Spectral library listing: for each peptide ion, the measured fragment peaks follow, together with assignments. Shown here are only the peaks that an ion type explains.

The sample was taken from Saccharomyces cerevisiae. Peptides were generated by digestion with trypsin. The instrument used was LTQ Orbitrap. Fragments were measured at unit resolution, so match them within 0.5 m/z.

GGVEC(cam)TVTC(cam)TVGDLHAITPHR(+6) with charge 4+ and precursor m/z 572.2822
343.1 4 b4
475.9 13 y8++
495.2 11 y13+++
503.1 7 b5
504.3 3 b5 isotope
528.8 41 y14+++
561.9 100 y10++ or y15+++
595.5 12 y16+++
604.2 5 b6
611.6 30 y11++ or b12++
648.9 22 y17+++
662.2 27 y12++
691.9 11 y18+++
703.2 17 b7 or b20+++
792.6 31 y14++
Match confidence: 0.99

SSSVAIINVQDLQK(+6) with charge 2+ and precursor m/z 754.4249
343.1 6 b4-H2O
394.3 8 y3
414.2 12 b5-H2O
432.3 7 b5
509.2 76 y4
517.3 11 a6
527.3 17 b6-H2O
545.3 20 b6
619.4 6 y5-H2O
637.4 51 y5
718.4 4 y6-H2O
736.5 70 y6
737.7 9 y6 isotope
745.5 11 prec-H2O++
850.6 83 y7
871.5 30 b9
963.5 100 y8
964.5 4 y8 isotope
981.6 11 b10-H2O
999.5 41 b10
1076.7 36 y9
1114.5 8 b11
1147.6 23 y10
Match confidence: 0.99